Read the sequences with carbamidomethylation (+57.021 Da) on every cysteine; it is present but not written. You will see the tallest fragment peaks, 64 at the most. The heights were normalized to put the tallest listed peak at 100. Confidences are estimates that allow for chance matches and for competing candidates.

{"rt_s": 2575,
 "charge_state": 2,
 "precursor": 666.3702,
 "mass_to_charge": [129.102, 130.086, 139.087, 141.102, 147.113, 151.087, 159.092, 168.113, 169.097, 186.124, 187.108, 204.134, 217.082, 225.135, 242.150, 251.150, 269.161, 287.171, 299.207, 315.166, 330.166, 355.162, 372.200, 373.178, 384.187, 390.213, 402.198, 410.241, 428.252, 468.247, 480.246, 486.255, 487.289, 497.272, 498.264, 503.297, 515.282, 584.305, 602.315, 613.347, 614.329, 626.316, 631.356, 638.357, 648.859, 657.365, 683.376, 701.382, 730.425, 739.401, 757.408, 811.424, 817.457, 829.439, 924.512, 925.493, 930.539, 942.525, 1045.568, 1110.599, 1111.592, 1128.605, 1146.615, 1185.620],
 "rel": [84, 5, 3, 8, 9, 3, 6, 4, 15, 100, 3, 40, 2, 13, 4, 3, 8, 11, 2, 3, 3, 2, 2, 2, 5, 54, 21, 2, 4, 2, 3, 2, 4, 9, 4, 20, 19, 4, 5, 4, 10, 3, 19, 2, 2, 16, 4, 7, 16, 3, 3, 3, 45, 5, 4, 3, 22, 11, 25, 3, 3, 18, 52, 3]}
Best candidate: GKTDLSVQIWGK
Confidence in the match: very strong, 99%
Not ruled out: none in contention
Elemental formula: C60H98N16O18 | Calculated mass: 1330.7245 Da | Error: +1.0 ppm | Species: Homo sapiens
Assignments:
b(2)	186.124
y(1)-H2O	129.102
y(3)	390.213
y(10)	1146.615
y(7)	817.457
y(2)	204.134
y(9)	1045.568
y(8)	930.539
b(4)	402.198
y(4)	503.297
y(5)	631.356
b(5)	515.282
b(10)	1128.605
prec-H2O++	657.365
y(6)	730.425
b(2)-NH3	169.097
b(3)	287.171
b(9)	942.525
y(5)-NH3	614.329
y(1)	147.113
b(5)-H2O	497.272
b(3)-H2O	269.161
b(7)	701.382
Imm-W	159.092
b(8)	829.439
y(1)-NH3	130.086
b(4)-H2O	384.187
b(6)	602.315
a(5)	487.289
b(9)-H2O	924.512
internal-LSVQ	428.252
b(6)-H2O	584.305
b(2)-H2O	168.113
internal-QI	242.150
b(7)-H2O	683.376
b(11)	1185.620
b(9)-NH3	925.493
internal-SVQ	315.166
b(10)-H2O 13C	1111.592
internal-TDL	330.166
y(2)-NH3	187.108
b(10)-H2O	1110.599
b(8)-H2O	811.424
internal-TD	217.082
y(3)-H2O	372.200

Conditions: The sample material stems from Homo sapiens. The proteins were cleaved with trypsin. Fragmentation was carried out by HCD.